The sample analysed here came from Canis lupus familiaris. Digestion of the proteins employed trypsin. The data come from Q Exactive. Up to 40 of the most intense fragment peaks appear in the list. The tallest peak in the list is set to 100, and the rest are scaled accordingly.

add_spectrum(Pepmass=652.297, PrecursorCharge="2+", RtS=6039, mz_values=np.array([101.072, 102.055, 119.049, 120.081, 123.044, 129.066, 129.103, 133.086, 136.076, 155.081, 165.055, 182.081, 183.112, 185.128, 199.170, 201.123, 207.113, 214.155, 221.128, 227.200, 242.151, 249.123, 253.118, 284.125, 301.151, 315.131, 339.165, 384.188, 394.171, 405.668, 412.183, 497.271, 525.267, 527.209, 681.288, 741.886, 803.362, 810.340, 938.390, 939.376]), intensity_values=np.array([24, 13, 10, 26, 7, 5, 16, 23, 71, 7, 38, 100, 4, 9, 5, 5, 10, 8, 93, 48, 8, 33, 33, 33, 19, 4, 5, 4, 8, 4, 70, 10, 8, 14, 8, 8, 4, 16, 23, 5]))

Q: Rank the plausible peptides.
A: TFYDPGEQIAY (prob. 0.99)

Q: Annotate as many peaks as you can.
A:
ion	m/z
imm. Q	101.072
imm. E	102.055
imm. F	120.081
imm. Y	136.076
internal PG	155.081
y1	182.081
internal IA	185.128
internal QI-CO	214.155
a2	221.128
internal QI	242.151
b2	249.123
y2	253.118
internal PGE	284.125
internal GEQ	315.131
a3	384.188
b3	412.183
internal PGEQI	525.267
b4	527.209
b6	681.288
b8	938.390

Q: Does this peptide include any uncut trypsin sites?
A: Missed sites: 0.

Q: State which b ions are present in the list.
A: b2, b3, b4, b6 and b8.

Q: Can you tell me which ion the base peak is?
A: m/z 182.081 corresponds to y1, i.e. the last residue (Y), charge 1+.